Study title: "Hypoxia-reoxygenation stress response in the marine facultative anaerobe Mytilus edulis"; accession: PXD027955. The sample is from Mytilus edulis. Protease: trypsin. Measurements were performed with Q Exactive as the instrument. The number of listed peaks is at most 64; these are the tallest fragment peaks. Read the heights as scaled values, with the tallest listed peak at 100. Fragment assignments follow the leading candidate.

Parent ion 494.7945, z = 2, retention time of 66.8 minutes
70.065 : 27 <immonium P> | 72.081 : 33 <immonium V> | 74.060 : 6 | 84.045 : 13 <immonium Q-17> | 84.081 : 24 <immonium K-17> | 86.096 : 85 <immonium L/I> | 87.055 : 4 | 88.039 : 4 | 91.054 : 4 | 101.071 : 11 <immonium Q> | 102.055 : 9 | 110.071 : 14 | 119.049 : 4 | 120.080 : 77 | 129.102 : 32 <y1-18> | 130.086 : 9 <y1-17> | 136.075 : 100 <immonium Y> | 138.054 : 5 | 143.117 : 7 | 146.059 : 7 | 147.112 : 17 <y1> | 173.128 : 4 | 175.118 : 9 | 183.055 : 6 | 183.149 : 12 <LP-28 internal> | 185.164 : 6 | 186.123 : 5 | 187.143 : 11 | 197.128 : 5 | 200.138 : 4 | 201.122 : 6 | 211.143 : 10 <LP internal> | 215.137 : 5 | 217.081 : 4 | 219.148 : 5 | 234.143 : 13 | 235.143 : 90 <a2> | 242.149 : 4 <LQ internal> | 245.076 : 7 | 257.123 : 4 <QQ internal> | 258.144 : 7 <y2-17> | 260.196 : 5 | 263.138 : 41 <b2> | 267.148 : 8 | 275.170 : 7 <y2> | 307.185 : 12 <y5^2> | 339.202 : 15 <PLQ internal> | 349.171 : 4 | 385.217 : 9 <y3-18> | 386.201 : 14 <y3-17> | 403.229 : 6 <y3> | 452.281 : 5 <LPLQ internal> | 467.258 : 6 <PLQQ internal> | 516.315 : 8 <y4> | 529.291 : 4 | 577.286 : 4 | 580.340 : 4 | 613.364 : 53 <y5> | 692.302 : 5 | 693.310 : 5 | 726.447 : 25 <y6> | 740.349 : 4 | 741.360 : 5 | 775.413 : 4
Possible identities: {"YVLPLQQK": 0.99}
Modifications: none
Neutral mass: 987.574 Da
Residues whose order the peaks leave open: Y1-V2